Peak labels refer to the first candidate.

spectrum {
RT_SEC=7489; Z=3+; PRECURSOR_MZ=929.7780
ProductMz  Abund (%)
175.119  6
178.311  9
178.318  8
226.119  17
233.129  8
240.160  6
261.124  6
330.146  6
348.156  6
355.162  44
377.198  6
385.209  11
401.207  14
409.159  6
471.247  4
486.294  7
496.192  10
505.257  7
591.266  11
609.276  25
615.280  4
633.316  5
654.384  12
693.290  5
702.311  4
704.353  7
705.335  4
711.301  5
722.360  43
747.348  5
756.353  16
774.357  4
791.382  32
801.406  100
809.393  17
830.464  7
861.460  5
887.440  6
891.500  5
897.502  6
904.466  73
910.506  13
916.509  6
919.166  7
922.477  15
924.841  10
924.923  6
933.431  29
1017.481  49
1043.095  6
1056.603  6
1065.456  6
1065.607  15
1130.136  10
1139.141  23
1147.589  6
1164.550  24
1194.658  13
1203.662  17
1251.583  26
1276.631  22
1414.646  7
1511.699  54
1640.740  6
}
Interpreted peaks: y1 at 175.119, y3 at 377.198, y4 at 505.257, y5 at 633.316, y6 at 704.353, y7 at 801.406, y7^2+ at 401.207, y9 at 1017.481, y10 at 1164.550, y11 at 1251.583, y12 at 1414.646, y13 at 1511.699, y13^2+ at 756.353, y14 at 1640.740, y16^2+ at 933.431, b3 at 409.159, b4 at 496.192, b5 at 609.276, b6 at 722.360, b7 at 809.393, b8 at 922.477, b10 at 1147.589, b11 at 1276.631, y13-H2O^2+ at 747.348, y16-NH3^2+ at 924.923, b5-H2O at 591.266, b6-NH3 at 705.335, b7-H2O at 791.382, b8-H2O at 904.466, int. PQ at 226.119, int. PY-CO at 233.129, int. PY at 261.124, int. PYS-H2O at 330.146, int. PYS at 348.156, int. PQE at 355.162, int. PQEPY at 615.280, int. PQEPYS at 702.311, int. PYSFSE at 711.301
Proposed sequence: [Carbamyl]-NHNSLLSLPQEPYSFSEPAQQAMR (confidence 85%); or something else (confidence 15%)
PTMs: carbamylation on the N-terminus
Monoisotopic mass: 2786.3082 Da
Mass error: +1.4 ppm
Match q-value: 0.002
Protein: Lysosomal alpha-glucosidase (GAA, P10253)
Position in protein: 673-696
Residues whose order the peaks leave open: N1-N3, P9-Q10, S16-E17, A22-M23

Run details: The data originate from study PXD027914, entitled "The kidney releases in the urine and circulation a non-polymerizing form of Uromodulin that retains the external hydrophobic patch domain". In terms of species, the sample is from Homo sapiens. Sample details: method: Orbitrap Fusion Lumos, trypsin digest, EThcD. Proteins were subjected to digestion with trypsin. Fragment ions were generated by HCD.